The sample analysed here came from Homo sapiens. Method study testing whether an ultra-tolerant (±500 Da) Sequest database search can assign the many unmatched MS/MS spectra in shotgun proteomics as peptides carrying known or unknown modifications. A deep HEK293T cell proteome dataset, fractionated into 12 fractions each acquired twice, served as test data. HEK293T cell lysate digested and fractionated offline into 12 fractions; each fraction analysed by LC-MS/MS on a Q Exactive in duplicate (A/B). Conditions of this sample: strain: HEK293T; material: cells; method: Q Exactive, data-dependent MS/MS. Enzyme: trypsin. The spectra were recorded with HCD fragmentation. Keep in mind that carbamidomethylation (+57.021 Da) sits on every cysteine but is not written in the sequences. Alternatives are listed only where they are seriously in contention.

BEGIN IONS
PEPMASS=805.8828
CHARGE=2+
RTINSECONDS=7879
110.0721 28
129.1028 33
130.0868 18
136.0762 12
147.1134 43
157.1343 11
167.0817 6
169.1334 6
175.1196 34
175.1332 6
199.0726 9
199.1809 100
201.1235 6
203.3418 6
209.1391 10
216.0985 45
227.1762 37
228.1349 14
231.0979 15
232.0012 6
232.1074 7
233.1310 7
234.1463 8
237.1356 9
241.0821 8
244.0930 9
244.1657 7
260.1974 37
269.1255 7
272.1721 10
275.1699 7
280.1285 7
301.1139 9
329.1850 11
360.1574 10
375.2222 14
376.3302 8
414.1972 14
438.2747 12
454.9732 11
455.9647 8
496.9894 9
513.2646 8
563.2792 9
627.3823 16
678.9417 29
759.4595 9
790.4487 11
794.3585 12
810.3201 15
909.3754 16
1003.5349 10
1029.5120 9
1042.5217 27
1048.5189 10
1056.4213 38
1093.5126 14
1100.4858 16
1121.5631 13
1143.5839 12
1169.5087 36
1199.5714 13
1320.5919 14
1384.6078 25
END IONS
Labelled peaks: 129.1028 (y1-H2O); 130.0868 (y1-NH3); 147.1134 (y1); 199.1809 (a2); 227.1762 (b2); 260.1974 (y2); 329.1850 (int. ISQ); 375.2222 (y3); 794.3585 (y6); 909.3754 (y7); 1056.4213 (y8); 1169.5087 (y9); 1320.5919 (y11-CH4SO); 1384.6078 (y11)
Best candidate: LISQLM(ox)DCCVDIK 0.99
Calculated mass: 1609.7514 Da; Precursor error: -0.2 ppm; Protein's organism: Homo sapiens